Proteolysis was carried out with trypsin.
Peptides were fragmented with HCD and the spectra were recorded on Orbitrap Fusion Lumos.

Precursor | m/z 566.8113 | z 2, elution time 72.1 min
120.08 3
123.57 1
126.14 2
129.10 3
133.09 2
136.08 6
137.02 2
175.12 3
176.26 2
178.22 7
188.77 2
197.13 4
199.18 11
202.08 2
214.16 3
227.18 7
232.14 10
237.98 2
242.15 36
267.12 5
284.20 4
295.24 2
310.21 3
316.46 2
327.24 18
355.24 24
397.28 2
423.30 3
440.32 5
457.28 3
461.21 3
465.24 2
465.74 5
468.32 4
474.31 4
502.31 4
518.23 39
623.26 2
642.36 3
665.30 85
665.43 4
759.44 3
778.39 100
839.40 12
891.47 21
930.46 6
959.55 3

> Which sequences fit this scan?
AGLILFGNDGR
Confidence: 99%

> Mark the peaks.
y7	778.39
y6	665.30
y5	518.23
b3	242.15
b4	355.24
y8	891.47
a4	327.24
LI-CO internal	199.18
y2	232.14
LI internal	227.18
a5	440.32
b5	468.32
GLI internal	284.20
a3	214.16
imm F	120.08
y4	461.21
y1	175.12

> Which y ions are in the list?
y1, y2, y4, y5, y6, y7 and y8.

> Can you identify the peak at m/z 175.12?
At m/z 175.12 the ion is y1, which denotes the last residue (R), charge 1+.